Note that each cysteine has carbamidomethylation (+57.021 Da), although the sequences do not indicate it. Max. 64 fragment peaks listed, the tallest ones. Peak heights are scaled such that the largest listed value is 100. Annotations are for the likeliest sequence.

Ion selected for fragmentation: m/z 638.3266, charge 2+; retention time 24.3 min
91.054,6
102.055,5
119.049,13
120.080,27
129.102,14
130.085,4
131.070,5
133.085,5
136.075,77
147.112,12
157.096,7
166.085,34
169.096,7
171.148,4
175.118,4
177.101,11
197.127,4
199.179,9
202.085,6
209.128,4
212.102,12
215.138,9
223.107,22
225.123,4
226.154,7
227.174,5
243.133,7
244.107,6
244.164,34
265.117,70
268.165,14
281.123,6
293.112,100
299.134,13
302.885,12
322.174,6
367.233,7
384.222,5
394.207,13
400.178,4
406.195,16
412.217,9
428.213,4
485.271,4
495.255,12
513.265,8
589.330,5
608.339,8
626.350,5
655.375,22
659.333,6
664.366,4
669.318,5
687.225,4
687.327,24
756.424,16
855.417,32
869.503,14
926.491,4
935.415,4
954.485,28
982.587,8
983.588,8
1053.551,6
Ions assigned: imm(E) at 102.055; imm(F) at 120.080; y1 at 166.085; y2 at 223.107; internal VPA at 268.165; y3 at 322.174; internal VPAV at 367.233; internal SQVP at 412.217; b8++ at 428.213; y6 at 589.330; a6 at 659.333; b6-H2O at 669.318; b6 at 687.327; b8 at 855.417; a9 at 926.491; b9 at 954.485; b10 at 1053.551
Potential peptides:
* KDESQVPAVVGF (favoured, 70%)
Neutral mass: 1274.639 Da

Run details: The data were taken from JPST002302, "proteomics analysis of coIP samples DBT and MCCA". Source organism: Mus musculus. Co-immunoprecipitation proteomics from mouse hearts to examine interaction partners of BCKDH complex component DBT and of MCCA in wild type versus mitolnc-deficient mice. Specific antibody pull-downs are compared with IgG control pull-downs, with three biological replicates per group, each analysed as several runs. Experimental condition: genotype: wild type; treatment: anti-DBT antibody pull-down. For digestion, trypsin was used. For these measurements the instrument was Q Exactive and fragmentation was done by HCD.